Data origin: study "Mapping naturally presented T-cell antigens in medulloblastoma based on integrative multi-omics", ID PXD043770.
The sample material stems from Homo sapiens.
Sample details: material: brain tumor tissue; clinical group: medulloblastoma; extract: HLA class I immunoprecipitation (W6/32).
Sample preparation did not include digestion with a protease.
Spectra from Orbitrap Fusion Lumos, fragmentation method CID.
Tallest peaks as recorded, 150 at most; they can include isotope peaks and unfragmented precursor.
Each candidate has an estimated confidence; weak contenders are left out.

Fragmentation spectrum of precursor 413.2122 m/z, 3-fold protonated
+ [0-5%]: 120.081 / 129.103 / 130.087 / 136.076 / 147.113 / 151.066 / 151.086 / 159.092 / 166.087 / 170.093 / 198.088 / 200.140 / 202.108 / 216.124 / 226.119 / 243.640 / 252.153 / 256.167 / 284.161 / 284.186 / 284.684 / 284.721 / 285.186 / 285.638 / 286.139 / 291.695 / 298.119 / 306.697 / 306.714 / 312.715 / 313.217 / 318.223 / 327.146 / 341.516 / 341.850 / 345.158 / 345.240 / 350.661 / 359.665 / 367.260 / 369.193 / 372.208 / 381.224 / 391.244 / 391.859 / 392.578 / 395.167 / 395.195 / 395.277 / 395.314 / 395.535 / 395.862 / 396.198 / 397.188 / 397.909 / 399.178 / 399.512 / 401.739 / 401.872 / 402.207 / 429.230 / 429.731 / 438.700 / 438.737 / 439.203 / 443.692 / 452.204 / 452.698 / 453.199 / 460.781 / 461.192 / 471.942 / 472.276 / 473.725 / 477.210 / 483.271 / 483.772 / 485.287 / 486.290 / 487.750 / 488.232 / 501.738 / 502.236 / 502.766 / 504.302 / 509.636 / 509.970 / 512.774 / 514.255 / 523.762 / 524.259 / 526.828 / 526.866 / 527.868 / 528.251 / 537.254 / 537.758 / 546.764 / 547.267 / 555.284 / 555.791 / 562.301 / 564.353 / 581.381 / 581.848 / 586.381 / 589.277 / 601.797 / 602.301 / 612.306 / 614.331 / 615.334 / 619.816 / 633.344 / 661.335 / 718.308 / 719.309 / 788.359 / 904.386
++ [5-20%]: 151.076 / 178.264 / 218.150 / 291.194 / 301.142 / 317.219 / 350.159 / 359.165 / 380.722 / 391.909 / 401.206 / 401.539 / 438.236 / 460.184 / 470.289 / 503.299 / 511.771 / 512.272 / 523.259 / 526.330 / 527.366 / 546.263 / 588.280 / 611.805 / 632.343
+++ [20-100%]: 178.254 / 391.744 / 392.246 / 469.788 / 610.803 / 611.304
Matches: {"QSFDKEWVAK": "99%"}
PTMs: none
Molecular formula: C57H84N14O17
Calculated monoisotopic mass: 1236.6139 Da
Cleavages seen: 9 of 9
Taxon: Homo sapiens
Residues whose order the peaks leave open: none
Peak identities: 120.08 -> imm F; 129.10 -> y1-H2O; 130.09 -> y1-NH3; 147.11 -> y1; 159.09 -> imm W; 198.09 -> b2-H2O; 200.14 -> y2-H2O; 218.15 -> y2; 243.64 -> y4-NH3 2+; 252.15 -> y4 2+; 317.22 -> y3; 318.22 -> y3 isotope; 341.52 -> y8 3+; 341.85 -> y8 3+ isotope; 345.16 -> b3-H2O; 359.17 -> b6-H2O 2+; 359.67 -> b6-H2O 2+ isotope; 372.21 -> y6-NH3 2+; 380.72 -> y6 2+; 381.22 -> y6 2+ isotope; 429.23 -> y7-H2O 2+; 429.73 -> y7-H2O 2+ isotope; 438.24 -> y7 2+; 438.74 -> y7 2+ isotope; 452.20 -> b7-H2O 2+; 452.70 -> b7-NH3 2+; 453.20 -> b7-NH3 2+ isotope; 460.18 -> b4-H2O; 461.19 -> b4-H2O isotope; 485.29 -> y4-H2O; 486.29 -> y4-H2O isotope; 501.74 -> b8-H2O 2+; 502.24 -> b8-NH3 2+; 502.77 -> y8-H2O 2+; 503.30 -> y4; 504.30 -> y4 isotope; 511.77 -> y8 2+; 512.27 -> y8 2+ isotope; 512.77 -> y8 2+ 2nd isotope; 537.25 -> b9-H2O 2+; 537.76 -> b9-H2O 2+ isotope; 546.26 -> b9 2+; 546.76 -> b9 2+ isotope; 547.27 -> b9 2+ 2nd isotope; 555.28 -> y9 2+; 555.79 -> y9 2+ isotope; 588.28 -> b5-H2O; 589.28 -> b5-H2O isotope; 614.33 -> y5-H2O; 615.33 -> y5-H2O isotope; 632.34 -> y5; 633.34 -> y5 isotope; 718.31 -> b6-NH3; 719.31 -> b6-NH3 isotope; 904.39 -> b7-NH3